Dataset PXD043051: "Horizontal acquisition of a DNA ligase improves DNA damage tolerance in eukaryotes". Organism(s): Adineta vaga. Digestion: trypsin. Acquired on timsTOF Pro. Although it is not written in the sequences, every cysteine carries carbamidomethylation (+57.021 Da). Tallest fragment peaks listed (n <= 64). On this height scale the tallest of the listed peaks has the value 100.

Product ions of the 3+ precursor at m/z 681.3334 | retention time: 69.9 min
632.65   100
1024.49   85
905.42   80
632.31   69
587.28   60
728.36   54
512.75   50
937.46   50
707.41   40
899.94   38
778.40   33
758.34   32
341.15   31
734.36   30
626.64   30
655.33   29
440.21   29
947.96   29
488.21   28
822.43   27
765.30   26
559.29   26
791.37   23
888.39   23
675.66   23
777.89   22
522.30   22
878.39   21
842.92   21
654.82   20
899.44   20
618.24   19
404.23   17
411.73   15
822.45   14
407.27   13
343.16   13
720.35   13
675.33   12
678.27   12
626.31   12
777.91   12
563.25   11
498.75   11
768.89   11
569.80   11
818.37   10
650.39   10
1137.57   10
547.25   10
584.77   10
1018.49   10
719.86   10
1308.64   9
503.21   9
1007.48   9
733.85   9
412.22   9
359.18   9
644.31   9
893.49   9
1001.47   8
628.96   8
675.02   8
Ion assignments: {"y3 +FIK": 407.27, "y4 +D": 522.30, "y5 +K": 650.39, "y6 +G": 707.41, "y7 +D": 822.43, "y7^2": 411.73, "y8 +D": 937.46, "y9 +S": 1024.49, "y9^2": 512.75, "y10 +I": 1137.57, "y11^2 +N": 626.31, "y12 +G": 1308.64, "y12^2": 654.82, "y13^2 +F": 728.36, "y14^2 +V": 777.89, "y16^2 +NE": 899.44, "y17^2 +P": 947.96, "y17^3": 632.31, "b3 +FPN": 359.18, "b4 +E": 488.21, "b5 +V": 587.28, "b6 +F": 734.36, "b7 +G": 791.37, "b8 +N": 905.42, "b9 +I": 1018.49, "b15^2": 818.37, "y9-17": 1007.48, "y14-18^2": 768.89, "b8-17": 888.39, "b9-17": 1001.47, "a5": 559.29, "precursor-18^3": 675.33, "precursor-17^3": 675.66, "PNE internal": 341.15, "NEV internal": 343.16, "PNEV internal": 440.21, "PNEVFG internal": 644.31, "y17^3 iso1": 632.65, "y12^2 iso1": 655.33, "y14^2 iso1": 778.40, "y16^2 iso1": 899.94}
Assignment: FPNEVFGNISDDGKDFIK
ID confidence: 0.99
Alternatives: none close
Chemical formula: C93H136N22O30
Calculated monoisotopic mass: 2040.9793 Da
Precursor mass error: -0.4 ppm
Intensity explained: 78%
Measured neutral mass: 2040.978 Da
Residues the ladder does not order: F16-K18